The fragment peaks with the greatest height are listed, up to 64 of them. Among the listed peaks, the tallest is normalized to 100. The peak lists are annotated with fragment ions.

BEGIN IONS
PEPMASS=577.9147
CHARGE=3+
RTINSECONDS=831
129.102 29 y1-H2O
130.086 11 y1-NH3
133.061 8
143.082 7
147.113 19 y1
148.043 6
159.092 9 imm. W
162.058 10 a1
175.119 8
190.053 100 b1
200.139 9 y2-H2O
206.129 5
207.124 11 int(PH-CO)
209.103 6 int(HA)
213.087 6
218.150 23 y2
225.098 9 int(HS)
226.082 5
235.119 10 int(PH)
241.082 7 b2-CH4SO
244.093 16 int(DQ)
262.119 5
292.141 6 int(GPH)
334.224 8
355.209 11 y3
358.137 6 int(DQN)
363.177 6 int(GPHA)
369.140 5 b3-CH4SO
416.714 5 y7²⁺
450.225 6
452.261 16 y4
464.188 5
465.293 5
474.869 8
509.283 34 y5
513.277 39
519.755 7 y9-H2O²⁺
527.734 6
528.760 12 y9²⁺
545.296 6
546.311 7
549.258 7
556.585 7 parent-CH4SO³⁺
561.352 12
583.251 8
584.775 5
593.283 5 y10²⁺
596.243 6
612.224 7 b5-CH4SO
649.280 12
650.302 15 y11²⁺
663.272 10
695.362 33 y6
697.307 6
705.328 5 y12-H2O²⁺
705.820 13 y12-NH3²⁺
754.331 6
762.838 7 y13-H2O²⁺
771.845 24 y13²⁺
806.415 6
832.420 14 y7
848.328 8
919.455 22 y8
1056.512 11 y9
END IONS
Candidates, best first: {"[Acetyl]-M[Oxidation]DQNEHSHWGPHAK": "almost certain"}
Precursor mass error: +0.2 ppm; Intensity explained: 71%; Backbone bonds with an ion: 12 of 13; Protein: GTPase IMAP family member 2 (GIMAP2, Q9UG22); Protein's organism: Homo sapiens; Observed mass: 1730.722 Da; Order taken from the database: D2-Q3

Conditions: Species: Homo sapiens. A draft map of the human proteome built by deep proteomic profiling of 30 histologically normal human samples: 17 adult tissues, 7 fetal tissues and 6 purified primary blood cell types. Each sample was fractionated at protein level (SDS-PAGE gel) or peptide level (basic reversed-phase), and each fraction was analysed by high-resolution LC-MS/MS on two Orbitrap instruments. The sample: clinical group: histologically normal; time: adult; material: natural killer cells; extract: basic reversed-phase peptide fractionation; method: basic reversed-phase fractionation, LTQ Orbitrap Elite; fraction: 23. enzyme=trypsin. Fragmentation | HCD.